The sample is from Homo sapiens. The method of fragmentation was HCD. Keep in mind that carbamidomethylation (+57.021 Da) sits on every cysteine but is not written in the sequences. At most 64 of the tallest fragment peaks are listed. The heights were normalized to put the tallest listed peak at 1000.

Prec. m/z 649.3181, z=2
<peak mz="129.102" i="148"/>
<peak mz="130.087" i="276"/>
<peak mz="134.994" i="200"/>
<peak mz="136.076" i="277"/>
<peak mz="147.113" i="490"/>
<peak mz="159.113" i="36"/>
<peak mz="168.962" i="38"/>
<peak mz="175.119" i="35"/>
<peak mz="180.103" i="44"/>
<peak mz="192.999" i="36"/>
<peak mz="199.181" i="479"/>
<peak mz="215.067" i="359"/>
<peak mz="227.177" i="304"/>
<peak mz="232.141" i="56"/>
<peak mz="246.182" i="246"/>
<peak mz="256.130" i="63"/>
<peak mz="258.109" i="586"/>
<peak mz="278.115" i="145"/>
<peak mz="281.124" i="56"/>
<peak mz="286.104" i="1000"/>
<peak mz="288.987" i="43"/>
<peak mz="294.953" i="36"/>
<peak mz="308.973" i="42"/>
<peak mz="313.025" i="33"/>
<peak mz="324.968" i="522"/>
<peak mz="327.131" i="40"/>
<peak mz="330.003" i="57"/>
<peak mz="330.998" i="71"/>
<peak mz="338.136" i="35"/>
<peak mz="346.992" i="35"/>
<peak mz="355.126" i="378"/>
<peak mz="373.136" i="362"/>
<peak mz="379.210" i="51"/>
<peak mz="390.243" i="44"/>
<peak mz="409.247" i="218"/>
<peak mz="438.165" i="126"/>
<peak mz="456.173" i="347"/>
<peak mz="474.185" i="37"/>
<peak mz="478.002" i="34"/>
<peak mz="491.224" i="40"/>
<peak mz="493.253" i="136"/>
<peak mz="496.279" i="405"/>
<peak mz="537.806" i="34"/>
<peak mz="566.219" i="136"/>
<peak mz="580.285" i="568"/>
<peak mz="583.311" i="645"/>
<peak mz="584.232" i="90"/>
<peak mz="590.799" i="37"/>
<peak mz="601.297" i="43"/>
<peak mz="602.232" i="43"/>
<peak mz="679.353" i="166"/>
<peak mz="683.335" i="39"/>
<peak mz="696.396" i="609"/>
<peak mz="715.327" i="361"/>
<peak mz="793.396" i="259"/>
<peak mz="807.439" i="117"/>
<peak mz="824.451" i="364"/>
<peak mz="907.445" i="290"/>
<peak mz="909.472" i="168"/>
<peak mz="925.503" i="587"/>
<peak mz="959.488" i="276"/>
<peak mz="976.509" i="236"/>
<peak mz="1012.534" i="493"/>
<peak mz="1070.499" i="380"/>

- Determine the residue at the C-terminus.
  K = lysine.

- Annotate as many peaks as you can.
  147.113 [y1+]; 246.182 [y2+]; 409.247 [y3+]; 496.279 [y4+]; 583.311 [y5+]; 696.396 [y6+]; 824.451 [y7+]; 925.503 [y8+]; 1012.534 [y9+]; 215.067 [b2+]; 286.104 [b3+]; 373.136 [b4+]; 474.185 [b5+]; 715.327 [b7+]; 129.102 [y1-H2O+]; 130.087 [y1-NH3+]; 590.799 [y11-H2O++]; 355.126 [b4-H2O+]; 456.173 [b5-H2O+]; 584.232 [b6-H2O+]; 258.109 [a3+]; 338.136 [int. SSY]; 136.076 [immonium Y]

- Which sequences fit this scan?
  [Acetyl]-GDASTQLSSYVK - near certain

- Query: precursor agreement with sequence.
  The calculated m/z is 649.3172, so the error is +1.5 ppm.

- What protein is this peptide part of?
  LETM1 domain-containing protein LETM2, mitochondrial (LETM2, Q2VYF4), residues 249 to 260.